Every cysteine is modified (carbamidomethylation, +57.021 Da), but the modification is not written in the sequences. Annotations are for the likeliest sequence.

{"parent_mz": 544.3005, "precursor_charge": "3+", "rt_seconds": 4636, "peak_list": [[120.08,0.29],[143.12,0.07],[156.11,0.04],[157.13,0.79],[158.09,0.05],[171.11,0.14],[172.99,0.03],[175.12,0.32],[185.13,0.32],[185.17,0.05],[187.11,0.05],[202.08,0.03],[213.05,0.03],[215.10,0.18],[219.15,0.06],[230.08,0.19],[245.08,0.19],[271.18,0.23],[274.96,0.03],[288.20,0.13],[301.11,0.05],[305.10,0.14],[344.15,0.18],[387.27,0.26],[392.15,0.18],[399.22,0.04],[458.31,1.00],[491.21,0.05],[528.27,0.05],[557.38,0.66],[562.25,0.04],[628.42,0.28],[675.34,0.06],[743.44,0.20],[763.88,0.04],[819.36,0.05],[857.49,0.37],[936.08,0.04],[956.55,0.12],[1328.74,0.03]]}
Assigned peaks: y1 = 175.12, y2 = 288.20, y3 = 387.27, y4 = 458.31, y5 = 557.38, y6 = 628.42, y7 = 743.44, y8 = 857.49, y9 = 956.55, b2 = 185.13, b4 = 399.22, b5 = 528.27, b6 = 675.34, y1-NH3 = 158.09, y2-NH3 = 271.18, a2 = 157.13, int(AV-CO) = 143.12, int(AV) = 171.11, int(VD-CO) = 187.11, int(ND-CO) = 202.08, int(VD) = 215.10, int(ND) = 230.08, int(DE) = 245.08, int(NDA) = 301.11, int(VDE) = 344.15, int(DEF) = 392.15, int(VDEF) = 491.21, imm F = 120.08
Likeliest peptide: AIVDEFVNDAVAVIR 99%
Mods: none | Error: +4.3 ppm | Explained intensity: 92% | Protein: Nitronate monooxygenase domain-containing protein (SMACR_01661, A0A8S9A171) | Precursor neutral mass: 1629.880 Da

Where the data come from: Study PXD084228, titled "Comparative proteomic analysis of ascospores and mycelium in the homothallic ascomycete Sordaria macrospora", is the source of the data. Taxonomy: Sordaria macrospora. Sample details: genotype: wild type; medium: SWG medium. Protease for the digest: trypsin. Peptides were fragmented with HCD and the spectra were recorded on Q Exactive HF.